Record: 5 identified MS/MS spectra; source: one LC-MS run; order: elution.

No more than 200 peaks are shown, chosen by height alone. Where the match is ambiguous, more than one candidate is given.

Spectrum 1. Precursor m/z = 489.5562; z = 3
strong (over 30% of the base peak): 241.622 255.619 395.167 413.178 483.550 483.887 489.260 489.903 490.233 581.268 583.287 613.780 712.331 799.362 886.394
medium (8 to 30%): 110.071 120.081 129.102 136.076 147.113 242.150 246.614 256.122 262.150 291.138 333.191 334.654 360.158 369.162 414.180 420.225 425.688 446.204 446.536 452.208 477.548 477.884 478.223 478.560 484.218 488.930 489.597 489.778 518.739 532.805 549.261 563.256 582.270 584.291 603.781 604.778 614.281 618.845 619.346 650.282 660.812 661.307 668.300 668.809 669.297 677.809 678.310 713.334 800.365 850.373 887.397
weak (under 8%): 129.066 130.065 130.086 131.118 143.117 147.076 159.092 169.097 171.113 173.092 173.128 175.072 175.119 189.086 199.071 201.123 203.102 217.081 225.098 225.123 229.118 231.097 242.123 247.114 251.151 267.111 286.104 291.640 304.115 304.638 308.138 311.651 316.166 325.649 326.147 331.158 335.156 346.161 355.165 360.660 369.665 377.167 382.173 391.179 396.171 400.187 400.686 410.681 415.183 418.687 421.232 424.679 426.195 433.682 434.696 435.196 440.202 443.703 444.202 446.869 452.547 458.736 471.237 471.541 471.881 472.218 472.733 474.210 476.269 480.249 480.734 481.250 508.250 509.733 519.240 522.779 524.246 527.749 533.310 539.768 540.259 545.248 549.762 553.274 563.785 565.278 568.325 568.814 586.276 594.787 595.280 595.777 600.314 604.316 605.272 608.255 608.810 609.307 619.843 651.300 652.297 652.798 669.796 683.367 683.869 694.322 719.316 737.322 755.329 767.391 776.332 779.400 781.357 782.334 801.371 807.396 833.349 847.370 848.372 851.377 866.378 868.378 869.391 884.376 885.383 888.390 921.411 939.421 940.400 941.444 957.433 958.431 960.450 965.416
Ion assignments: 147.113 -> y1, 333.191 -> y2, 420.225 -> y3, 583.287 -> y4, 712.331 -> y5, 799.362 -> y6, 400.187 -> y6^2, 886.394 -> y7, 443.703 -> y7^2, 957.433 -> y8, 527.749 -> y9^2, 225.098 -> b2, 326.147 -> b3, 413.178 -> b4, 255.619 -> b5^2, 581.268 -> b6, 291.138 -> b6^2, 668.300 -> b7, 334.654 -> b7^2, 755.329 -> b8, 884.376 -> b9, 129.102 -> y1-H2O, 130.086 -> y1-NH3, 316.166 -> y2-NH3, 565.278 -> y4-H2O, 694.322 -> y5-H2O, 781.357 -> y6-H2O, 782.334 -> y6-NH3, 391.179 -> y6-H2O^2, 868.378 -> y7-H2O, 434.696 -> y7-H2O^2, 939.421 -> y8-H2O, 940.400 -> y8-NH3, 518.739 -> y9-H2O^2, 308.138 -> b3-H2O, 395.167 -> b4-H2O, 246.614 -> b5-H2O^2, 563.256 -> b6-H2O, 325.649 -> b7-H2O^2, 737.322 -> b8-H2O, 369.162 -> b8-H2O^2, 433.682 -> b9-H2O^2, 553.274 -> a6, 483.550 -> precursor-H2O^3, 483.887 -> precursor-NH3^3, 147.076 -> SS-CO internal, 169.097 -> PA internal, 175.072 -> SS internal, 189.086 -> ST internal, 199.071 -> SE-H2O internal, 217.081 -> SE internal, 286.104 -> SSE-H2O internal, 304.115 -> SSE internal, 110.071 -> H immonium, 136.076 -> Y immonium, 159.092 -> W immonium, 247.114 -> b5-H2O^2 13C, 256.122 -> b5^2 13C, 291.640 -> b6^2 13C, 335.156 -> b7^2 13C, 369.665 -> b8-H2O^2 13C, 396.171 -> b4-H2O 13C, 400.686 -> y6^2 13C, 414.180 -> b4 13C, 415.183 -> b4 13C2, 421.232 -> y3 13C, 435.196 -> y7-H2O^2 13C, 444.202 -> y7^2 13C, 484.218 -> precursor-NH3^3 13C, 519.240 -> y9-H2O^2 13C, 582.270 -> b6 13C, 584.291 -> y4 13C, 713.334 -> y5 13C, 800.365 -> y6 13C, 801.371 -> y6 13C2, 885.383 -> b9 13C, 887.397 -> y7 13C, 958.431 -> y8 13C
ID: HSTSPASSEYSWK, probability 99%

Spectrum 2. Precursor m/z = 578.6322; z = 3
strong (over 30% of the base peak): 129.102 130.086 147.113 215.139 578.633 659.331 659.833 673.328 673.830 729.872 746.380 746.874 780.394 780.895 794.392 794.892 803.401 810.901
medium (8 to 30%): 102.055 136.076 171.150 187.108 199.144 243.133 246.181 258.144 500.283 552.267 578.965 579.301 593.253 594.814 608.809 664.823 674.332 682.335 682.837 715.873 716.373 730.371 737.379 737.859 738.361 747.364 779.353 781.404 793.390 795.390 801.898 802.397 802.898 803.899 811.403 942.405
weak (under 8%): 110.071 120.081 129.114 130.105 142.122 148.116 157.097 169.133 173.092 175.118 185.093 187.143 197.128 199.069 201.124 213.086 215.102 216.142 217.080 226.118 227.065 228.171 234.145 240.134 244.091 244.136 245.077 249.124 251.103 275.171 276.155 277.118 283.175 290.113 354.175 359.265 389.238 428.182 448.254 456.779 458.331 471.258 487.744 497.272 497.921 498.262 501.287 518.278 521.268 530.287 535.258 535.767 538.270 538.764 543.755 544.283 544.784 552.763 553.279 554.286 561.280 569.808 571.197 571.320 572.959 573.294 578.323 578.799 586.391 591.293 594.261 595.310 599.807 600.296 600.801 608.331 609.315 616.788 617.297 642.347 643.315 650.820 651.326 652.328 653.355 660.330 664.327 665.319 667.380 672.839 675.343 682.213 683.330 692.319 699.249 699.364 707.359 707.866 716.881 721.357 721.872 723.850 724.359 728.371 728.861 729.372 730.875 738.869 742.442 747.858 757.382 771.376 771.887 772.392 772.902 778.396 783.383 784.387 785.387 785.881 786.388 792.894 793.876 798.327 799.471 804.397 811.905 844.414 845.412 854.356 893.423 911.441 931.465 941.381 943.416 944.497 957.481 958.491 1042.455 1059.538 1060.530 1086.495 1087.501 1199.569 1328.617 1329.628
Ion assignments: 147.113 -> y1, 276.155 -> y2, 389.238 -> y3, 518.278 -> y4, 1059.538 -> y8, 608.331 -> y9^2, 672.839 -> y10^2, 746.380 -> y11^2, 497.921 -> y11^3, 810.901 -> y12^2, 243.133 -> b2, 803.401 -> b6, 931.465 -> b7, 544.283 -> b8^2, 608.809 -> b9^2, 673.328 -> b10^2, 729.872 -> b11^2, 794.392 -> b12^2, 129.102 -> y1-H2O, 130.086 -> y1-NH3, 258.144 -> y2-H2O, 521.268 -> y8-H2O^2, 737.379 -> y11-H2O^2, 737.859 -> y11-NH3^2, 801.898 -> y12-H2O^2, 802.397 -> y12-NH3^2, 785.387 -> b6-H2O, 535.767 -> b8-NH3^2, 1199.569 -> b9-NH3, 599.807 -> b9-H2O^2, 600.296 -> b9-NH3^2, 1328.617 -> b10-NH3, 664.327 -> b10-H2O^2, 664.823 -> b10-NH3^2, 721.357 -> b11-NH3^2, 785.881 -> b12-NH3^2, 215.139 -> a2, 572.959 -> precursor-NH3^3, 578.633 -> precursor^3, 249.124 -> EF-CO internal, 277.118 -> EF internal, 561.280 -> FERQ internal, 102.055 -> E immonium, 120.081 -> F immonium, 129.114 -> R immonium, 130.105 -> y1-H2O 13C, 148.116 -> y1 13C, 216.142 -> a2 13C, 244.136 -> b2 13C, 544.784 -> b8^2 13C, 573.294 -> precursor-NH3^3 13C, 578.965 -> precursor^3 13C, 579.301 -> precursor^3 13C2, 600.801 -> b9-NH3^2 13C, 609.315 -> b9^2 13C, 665.319 -> b10-NH3^2 13C, 673.830 -> b10^2 13C, 674.332 -> b10^2 13C2, 730.371 -> b11^2 13C, 730.875 -> b11^2 13C2, 738.361 -> y11-NH3^2 13C, 738.869 -> y11-NH3^2 13C2, 786.388 -> b12-NH3^2 13C, 794.892 -> b12^2 13C, 795.390 -> b12^2 13C2, 802.898 -> y12-NH3^2 13C, 804.397 -> b6 13C, 811.403 -> y12^2 13C, 811.905 -> y12^2 13C2, 1329.628 -> b10-NH3 13C
ID: LEFERQQREELEK, probability 99%

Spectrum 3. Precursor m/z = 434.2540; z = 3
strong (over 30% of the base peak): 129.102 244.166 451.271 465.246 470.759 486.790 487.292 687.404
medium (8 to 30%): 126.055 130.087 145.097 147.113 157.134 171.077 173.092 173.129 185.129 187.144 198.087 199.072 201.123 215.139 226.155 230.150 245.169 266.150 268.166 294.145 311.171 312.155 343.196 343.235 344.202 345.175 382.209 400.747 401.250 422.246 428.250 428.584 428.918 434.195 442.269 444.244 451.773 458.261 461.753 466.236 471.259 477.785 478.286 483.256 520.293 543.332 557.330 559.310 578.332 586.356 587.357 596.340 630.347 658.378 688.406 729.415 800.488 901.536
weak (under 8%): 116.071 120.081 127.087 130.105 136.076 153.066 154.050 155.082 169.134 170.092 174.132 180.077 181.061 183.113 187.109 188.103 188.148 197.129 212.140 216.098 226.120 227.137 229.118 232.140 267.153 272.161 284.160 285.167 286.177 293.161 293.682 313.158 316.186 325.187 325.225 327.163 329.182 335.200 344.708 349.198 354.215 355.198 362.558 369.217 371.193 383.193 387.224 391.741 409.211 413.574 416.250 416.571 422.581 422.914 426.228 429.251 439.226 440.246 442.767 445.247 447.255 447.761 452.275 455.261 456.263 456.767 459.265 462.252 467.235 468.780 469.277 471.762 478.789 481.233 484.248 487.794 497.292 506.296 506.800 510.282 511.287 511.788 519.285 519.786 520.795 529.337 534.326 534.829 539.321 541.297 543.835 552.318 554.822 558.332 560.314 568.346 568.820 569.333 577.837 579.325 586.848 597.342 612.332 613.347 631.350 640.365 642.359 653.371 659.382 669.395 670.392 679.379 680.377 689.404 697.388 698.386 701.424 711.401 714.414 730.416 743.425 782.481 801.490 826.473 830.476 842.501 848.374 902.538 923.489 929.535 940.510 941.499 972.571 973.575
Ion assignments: 147.113 -> y1, 244.166 -> y2, 343.235 -> y3, 458.261 -> y4, 586.356 -> y5, 293.682 -> y5^2, 687.404 -> y6, 344.202 -> y6^2, 800.488 -> y7, 400.747 -> y7^2, 901.536 -> y8, 451.271 -> y8^2, 972.571 -> y9, 486.790 -> y9^2, 543.332 -> y10^2, 362.558 -> y10^3, 586.848 -> y11^2, 216.098 -> b2, 329.182 -> b3, 422.246 -> b8^2, 129.102 -> y1-H2O, 130.087 -> y1-NH3, 226.155 -> y2-H2O, 227.137 -> y2-NH3, 325.225 -> y3-H2O, 440.246 -> y4-H2O, 568.346 -> y5-H2O, 569.333 -> y5-NH3, 669.395 -> y6-H2O, 335.200 -> y6-H2O^2, 782.481 -> y7-H2O, 391.741 -> y7-H2O^2, 442.269 -> y8-H2O^2, 477.785 -> y9-H2O^2, 534.326 -> y10-H2O^2, 577.837 -> y11-H2O^2, 578.332 -> y11-NH3^2, 198.087 -> b2-H2O, 199.072 -> b2-NH3, 311.171 -> b3-H2O, 312.155 -> b3-NH3, 382.209 -> b4-H2O, 383.193 -> b4-NH3, 483.256 -> b5-H2O, 596.340 -> b6-H2O, 697.388 -> b7-H2O, 826.473 -> b8-NH3, 940.510 -> b9-H2O, 941.499 -> b9-NH3, 470.759 -> b9-H2O^2, 520.293 -> b10-H2O^2, 568.820 -> b11-H2O^2, 188.103 -> a2, 428.250 -> precursor-H2O^3, 145.097 -> AT-CO internal, 155.082 -> AT-H2O internal, 157.134 -> LA-CO internal, 169.134 -> VP-CO internal, 173.092 -> AT internal, 173.129 -> SL-CO internal, 183.113 -> SL-H2O internal, 185.129 -> LA internal, 187.144 -> TL-CO internal, 197.129 -> VP internal, 201.123 -> SL internal, 212.140 -> TK-H2O internal, 215.139 -> TL internal, 230.150 -> TK internal, 268.166 -> LAT-H2O internal, 272.161 -> SLA internal, 286.177 -> LAT internal, 316.186 -> TLT internal, 343.196 -> KDV internal, 345.175 -> TKD internal, 387.224 -> ATLT internal, 444.244 -> TKDV internal, 130.105 -> y1-H2O 13C, 174.132 -> SL-CO internal 13C, 188.148 -> TL-CO internal 13C, 245.169 -> y2 13C, 313.158 -> b3-NH3 13C, 401.250 -> y7^2 13C, 428.584 -> precursor-H2O^3 13C, 428.918 -> precursor-H2O^3 13C2, 429.251 -> precursor-H2O^3 13C3, 442.767 -> y8-H2O^2 13C, 445.247 -> TKDV internal 13C, 451.773 -> y8^2 13C, 452.275 -> y8^2 13C2, 459.265 -> y4 13C, 471.259 -> b9-H2O^2 13C, 471.762 -> b9-H2O^2 13C2, 478.286 -> y9-H2O^2 13C, 478.789 -> y9-H2O^2 13C2, 487.292 -> y9^2 13C, 487.794 -> y9^2 13C2, 520.795 -> b10-H2O^2 13C, 534.829 -> y10-H2O^2 13C, 543.835 -> y10^2 13C, 587.357 -> y5 13C, 597.342 -> b6-H2O 13C, 670.392 -> y6-H2O 13C, 688.406 -> y6 13C, 689.404 -> y6 13C2, 698.386 -> b7-H2O 13C, 801.490 -> y7 13C, 902.538 -> y8 13C, 973.575 -> y9 13C
ID: QSLATLTKDVPK, probability 99%

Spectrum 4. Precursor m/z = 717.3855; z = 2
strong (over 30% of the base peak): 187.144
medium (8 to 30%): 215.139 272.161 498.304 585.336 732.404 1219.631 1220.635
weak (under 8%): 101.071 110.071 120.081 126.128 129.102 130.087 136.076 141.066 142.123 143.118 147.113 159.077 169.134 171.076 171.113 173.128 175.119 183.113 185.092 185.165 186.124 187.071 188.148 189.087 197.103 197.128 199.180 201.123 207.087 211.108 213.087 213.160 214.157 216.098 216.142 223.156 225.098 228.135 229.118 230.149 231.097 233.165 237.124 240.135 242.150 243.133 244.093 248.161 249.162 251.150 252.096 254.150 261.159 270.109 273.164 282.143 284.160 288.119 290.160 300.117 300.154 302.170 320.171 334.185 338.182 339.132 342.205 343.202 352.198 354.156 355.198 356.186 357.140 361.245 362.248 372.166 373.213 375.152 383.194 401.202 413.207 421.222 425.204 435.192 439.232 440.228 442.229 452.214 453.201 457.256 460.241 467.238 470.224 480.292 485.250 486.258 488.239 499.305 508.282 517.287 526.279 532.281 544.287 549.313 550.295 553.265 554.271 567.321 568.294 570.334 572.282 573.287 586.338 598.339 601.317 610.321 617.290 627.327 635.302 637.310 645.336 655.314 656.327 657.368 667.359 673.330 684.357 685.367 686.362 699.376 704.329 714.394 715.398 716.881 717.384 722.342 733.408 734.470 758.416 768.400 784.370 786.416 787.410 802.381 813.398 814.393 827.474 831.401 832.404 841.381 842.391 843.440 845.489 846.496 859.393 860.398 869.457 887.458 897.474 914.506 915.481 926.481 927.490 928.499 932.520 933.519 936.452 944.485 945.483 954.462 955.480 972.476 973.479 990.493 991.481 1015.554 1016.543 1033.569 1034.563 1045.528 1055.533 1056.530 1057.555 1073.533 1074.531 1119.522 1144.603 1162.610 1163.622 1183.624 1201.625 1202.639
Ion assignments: 147.113 -> y1, 248.161 -> y2, 361.245 -> y3, 498.304 -> y4, 585.336 -> y5, 732.404 -> y6, 845.489 -> y7, 932.520 -> y8, 1033.569 -> y9, 517.287 -> y9^2, 1162.610 -> y10, 1219.631 -> y11, 610.321 -> y11^2, 215.139 -> b2, 272.161 -> b3, 401.202 -> b4, 1073.533 -> b10, 129.102 -> y1-H2O, 130.087 -> y1-NH3, 230.149 -> y2-H2O, 480.292 -> y4-H2O, 567.321 -> y5-H2O, 714.394 -> y6-H2O, 827.474 -> y7-H2O, 914.506 -> y8-H2O, 1015.554 -> y9-H2O, 1016.543 -> y9-NH3, 508.282 -> y9-H2O^2, 1144.603 -> y10-H2O, 1201.625 -> y11-H2O, 601.317 -> y11-H2O^2, 197.128 -> b2-H2O, 254.150 -> b3-H2O, 383.194 -> b4-H2O, 684.357 -> b7-H2O, 187.144 -> a2, 1045.528 -> a10, 717.384 -> precursor^2, 143.118 -> LG-CO internal, 159.077 -> GE-CO internal, 171.076 -> TS-H2O internal, 171.113 -> LG internal, 173.128 -> SL-CO internal, 183.113 -> SL-H2O internal, 187.071 -> GE internal, 189.087 -> TS internal, 197.103 -> SH-CO internal, 201.123 -> SL internal, 207.087 -> SH-H2O internal, 213.087 -> ET-H2O internal, 223.156 -> HL-CO internal, 225.098 -> SH internal, 231.097 -> ET internal, 233.165 -> LF-CO internal, 251.150 -> HL internal, 261.159 -> LF internal, 270.109 -> GET-H2O internal, 282.143 -> LGE-H2O internal, 284.160 -> TSL-H2O internal, 288.119 -> GET internal, 300.154 -> LGE internal, 302.170 -> TSL internal, 320.171 -> SHL-H2O internal, 334.185 -> HLT-H2O internal, 338.182 -> SHL internal, 352.198 -> HLT internal, 354.156 -> FSH-H2O internal, 372.166 -> FSH internal, 375.152 -> GETS internal, 439.232 -> SHLT internal, 485.250 -> LFSH internal, 110.071 -> H immonium, 120.081 -> F immonium, 188.148 -> a2 13C, 216.142 -> b2 13C, 249.162 -> y2 13C, 273.164 -> b3 13C, 362.248 -> y3 13C, 486.258 -> LFSH internal 13C, 499.305 -> y4 13C, 586.338 -> y5 13C, 715.398 -> y6-H2O 13C, 733.408 -> y6 13C, 846.496 -> y7 13C, 933.519 -> y8 13C, 1034.563 -> y9 13C, 1074.531 -> b10 13C, 1163.622 -> y10 13C, 1220.635 -> y11 13C
ID: TLGETSLFSHLTK, probability 99%

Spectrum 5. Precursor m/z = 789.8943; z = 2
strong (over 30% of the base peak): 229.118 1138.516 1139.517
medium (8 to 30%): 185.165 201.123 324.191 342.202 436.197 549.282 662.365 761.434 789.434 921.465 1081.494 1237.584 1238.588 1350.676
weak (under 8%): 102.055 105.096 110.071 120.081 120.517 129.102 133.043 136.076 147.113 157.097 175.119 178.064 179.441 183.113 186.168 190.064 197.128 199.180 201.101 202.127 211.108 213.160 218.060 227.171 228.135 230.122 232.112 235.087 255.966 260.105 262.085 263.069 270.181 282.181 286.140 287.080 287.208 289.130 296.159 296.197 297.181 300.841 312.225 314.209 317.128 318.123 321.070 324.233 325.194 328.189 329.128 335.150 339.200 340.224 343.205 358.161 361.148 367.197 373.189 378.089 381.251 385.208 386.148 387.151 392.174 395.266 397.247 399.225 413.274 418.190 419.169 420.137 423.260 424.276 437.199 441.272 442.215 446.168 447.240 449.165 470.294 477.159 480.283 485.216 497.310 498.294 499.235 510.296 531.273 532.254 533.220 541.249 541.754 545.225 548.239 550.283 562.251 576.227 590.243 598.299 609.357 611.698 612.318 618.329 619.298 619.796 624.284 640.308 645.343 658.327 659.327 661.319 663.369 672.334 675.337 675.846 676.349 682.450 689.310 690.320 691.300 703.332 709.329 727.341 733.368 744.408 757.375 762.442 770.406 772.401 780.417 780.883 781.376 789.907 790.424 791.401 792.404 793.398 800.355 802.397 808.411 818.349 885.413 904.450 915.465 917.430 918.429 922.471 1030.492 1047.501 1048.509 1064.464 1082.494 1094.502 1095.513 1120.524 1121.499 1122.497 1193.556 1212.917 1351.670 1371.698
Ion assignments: 175.119 -> y1, 335.150 -> y2, 436.197 -> y3, 549.282 -> y4, 662.365 -> y5, 761.434 -> y6, 921.465 -> y7, 1081.494 -> y8, 541.249 -> y8^2, 1138.516 -> y9, 1237.584 -> y10, 619.298 -> y10^2, 1350.676 -> y11, 229.118 -> b2, 342.202 -> b3, 441.272 -> b4, 498.294 -> b5, 658.327 -> b6, 818.349 -> b7, 917.430 -> b8, 318.123 -> y2-NH3, 418.190 -> y3-H2O, 419.169 -> y3-NH3, 531.273 -> y4-H2O, 532.254 -> y4-NH3, 645.343 -> y5-NH3, 744.408 -> y6-NH3, 1064.464 -> y8-NH3, 1121.499 -> y9-NH3, 211.108 -> b2-H2O, 324.191 -> b3-H2O, 423.260 -> b4-H2O, 480.283 -> b5-H2O, 640.308 -> b6-H2O, 102.055 -> a1, 201.123 -> a2, 314.209 -> a3, 413.274 -> a4, 470.294 -> a5, 780.883 -> precursor-H2O^2, 129.102 -> VG-CO internal, 157.097 -> VG internal, 185.165 -> VL-CO internal, 190.064 -> GC[Carbamidomethyl]-CO internal, 213.160 -> VL internal, 218.060 -> GC[Carbamidomethyl] internal, 232.112 -> C[Carbamidomethyl]V-CO internal, 260.105 -> C[Carbamidomethyl]V internal, 262.085 -> TC[Carbamidomethyl] internal, 270.181 -> LVG internal, 312.225 -> VLV internal, 317.128 -> VGC[Carbamidomethyl] internal, 321.070 -> C[Carbamidomethyl]C[Carbamidomethyl] internal, 373.189 -> C[Carbamidomethyl]VL internal, 378.089 -> GC[Carbamidomethyl]C[Carbamidomethyl] internal, 420.137 -> C[Carbamidomethyl]C[Carbamidomethyl]V internal, 477.159 -> VGC[Carbamidomethyl]C[Carbamidomethyl] internal, 533.220 -> C[Carbamidomethyl]C[Carbamidomethyl]VL internal, 133.043 -> C(cam) immonium, 186.168 -> VL-CO internal 13C, 202.127 -> a2 13C, 230.122 -> b2 13C, 325.194 -> b3-H2O 13C, 343.205 -> b3 13C, 437.199 -> y3 13C, 541.754 -> y8^2 13C, 550.283 -> y4 13C, 619.796 -> y10^2 13C, 659.327 -> b6 13C, 663.369 -> y5 13C, 762.442 -> y6 13C, 918.429 -> b8 13C, 922.471 -> y7 13C, 1082.494 -> y8 13C, 1122.497 -> y9-NH3 13C, 1139.517 -> y9 13C, 1238.588 -> y10 13C, 1351.670 -> y11 13C
ID: EVLVGC[Carbamidomethyl]C[Carbamidomethyl]VLITC[Carbamidomethyl]R, probability 99%

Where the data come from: Conditions of this sample: run type: standard. Peptides were fragmented with HCD. The peptides are synthetic standards.